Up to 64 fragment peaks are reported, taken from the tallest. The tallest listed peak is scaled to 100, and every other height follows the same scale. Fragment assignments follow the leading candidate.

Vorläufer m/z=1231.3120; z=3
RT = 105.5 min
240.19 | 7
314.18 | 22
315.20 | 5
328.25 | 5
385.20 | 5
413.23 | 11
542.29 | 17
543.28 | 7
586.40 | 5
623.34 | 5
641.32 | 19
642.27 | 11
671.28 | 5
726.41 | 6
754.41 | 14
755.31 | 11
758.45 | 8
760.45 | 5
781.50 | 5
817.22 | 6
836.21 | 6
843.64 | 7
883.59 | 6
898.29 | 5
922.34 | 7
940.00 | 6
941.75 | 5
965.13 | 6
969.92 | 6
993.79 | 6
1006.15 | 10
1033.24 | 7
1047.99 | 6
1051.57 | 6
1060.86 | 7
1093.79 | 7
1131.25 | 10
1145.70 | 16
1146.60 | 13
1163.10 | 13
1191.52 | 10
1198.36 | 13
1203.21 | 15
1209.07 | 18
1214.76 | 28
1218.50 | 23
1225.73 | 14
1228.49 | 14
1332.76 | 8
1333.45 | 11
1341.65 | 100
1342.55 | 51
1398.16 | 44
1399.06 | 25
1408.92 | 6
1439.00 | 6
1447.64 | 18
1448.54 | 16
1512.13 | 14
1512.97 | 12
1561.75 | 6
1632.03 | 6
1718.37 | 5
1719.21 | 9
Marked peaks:
- y6, 760.45
- y16^2, 1006.15
- y16^3, 671.28
- y22^2, 1341.65
- y23^2 +L, 1398.16
- y24^2 +V, 1447.64
- y25^2 +E, 1512.13
- y29^3, 1145.70
- b9, 898.29
- y5-H2O, 641.32
- b3-H2O, 240.19
- b8-H2O, 781.50
- b12-H2O, 1191.52
- prec-H2O^3, 1225.73
Putative peptide: GSIPTDVEVLPTETEIHNEPFLTLWLTQVERK, high, 90%
PTMs: none; Molecular formula: C167H263N41O53; Matched intensity: 34%; Bonds covered: 7 of 31; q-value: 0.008; Organism: Homo sapiens; Neutral mass: 3690.914 Da

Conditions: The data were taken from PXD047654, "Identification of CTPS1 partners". Sample organism: Homo sapiens. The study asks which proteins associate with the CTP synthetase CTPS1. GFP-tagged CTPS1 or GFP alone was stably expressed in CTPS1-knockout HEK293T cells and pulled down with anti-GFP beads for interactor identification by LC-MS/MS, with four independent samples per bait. Sample conditions: strain: HEK293T; material: cells; extract: GFP-Trap immunoprecipitate, on-bead tryptic digest. Digestion of the proteins employed trypsin. Instrument and fragmentation method: Orbitrap Fusion, HCD. Low-resolution MS/MS; allow 0.5 m/z on fragment masses.